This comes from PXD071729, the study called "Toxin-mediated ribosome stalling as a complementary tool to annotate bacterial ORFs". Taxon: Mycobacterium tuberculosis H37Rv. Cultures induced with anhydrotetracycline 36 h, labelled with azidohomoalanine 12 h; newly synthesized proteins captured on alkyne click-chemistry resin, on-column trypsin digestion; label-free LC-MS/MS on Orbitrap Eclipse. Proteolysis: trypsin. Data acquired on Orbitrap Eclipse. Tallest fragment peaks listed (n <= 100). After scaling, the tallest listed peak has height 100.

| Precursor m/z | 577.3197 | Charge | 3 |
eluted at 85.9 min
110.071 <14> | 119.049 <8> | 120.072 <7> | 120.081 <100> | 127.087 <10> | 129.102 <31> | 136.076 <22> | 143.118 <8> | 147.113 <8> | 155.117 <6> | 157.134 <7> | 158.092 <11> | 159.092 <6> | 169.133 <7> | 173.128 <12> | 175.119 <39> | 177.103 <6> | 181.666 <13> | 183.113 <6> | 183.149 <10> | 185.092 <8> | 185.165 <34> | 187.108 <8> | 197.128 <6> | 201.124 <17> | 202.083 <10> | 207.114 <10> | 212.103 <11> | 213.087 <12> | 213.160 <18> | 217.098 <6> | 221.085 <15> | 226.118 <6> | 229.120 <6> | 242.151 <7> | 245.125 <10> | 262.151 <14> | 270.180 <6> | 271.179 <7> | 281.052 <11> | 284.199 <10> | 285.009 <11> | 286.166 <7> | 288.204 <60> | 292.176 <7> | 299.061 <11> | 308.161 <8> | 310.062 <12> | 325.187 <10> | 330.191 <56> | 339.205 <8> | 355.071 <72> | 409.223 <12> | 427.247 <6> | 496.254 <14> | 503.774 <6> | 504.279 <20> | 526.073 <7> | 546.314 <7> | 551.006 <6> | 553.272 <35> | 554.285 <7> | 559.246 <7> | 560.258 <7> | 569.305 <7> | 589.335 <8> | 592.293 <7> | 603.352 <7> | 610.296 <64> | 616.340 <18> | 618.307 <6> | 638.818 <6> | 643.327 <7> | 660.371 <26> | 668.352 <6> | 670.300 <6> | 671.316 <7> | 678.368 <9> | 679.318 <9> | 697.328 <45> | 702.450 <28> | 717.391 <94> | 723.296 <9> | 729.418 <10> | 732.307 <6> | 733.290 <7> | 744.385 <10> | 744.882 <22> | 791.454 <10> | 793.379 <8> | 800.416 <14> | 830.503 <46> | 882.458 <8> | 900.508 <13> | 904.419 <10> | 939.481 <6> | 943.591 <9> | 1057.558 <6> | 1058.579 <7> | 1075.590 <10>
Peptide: LVAVNSASGTLGGVTDLR
Confidence in the match: confident
Elemental formula: C73H128N22O26 | Explained intensity: 24% | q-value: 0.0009 | Neutral mass: 1728.937 Da | Stretches of unproven order: L1-V2, V4-A7, S8-L11, T15-D16
Peak labels: y7 = 717.391, y2 = 288.204, y1 = 175.119, a2 = 185.165, y6 = 660.371, y4 = 504.279, b2 = 213.160, y17-NH3 2+ = 800.416, y1-NH3 = 158.092, b3 = 284.199, y11 = 1075.590, b10-H2O = 882.458, y2-NH3 = 271.179, y5 = 603.352, y11-H2O = 1057.558, int. VAV = 270.180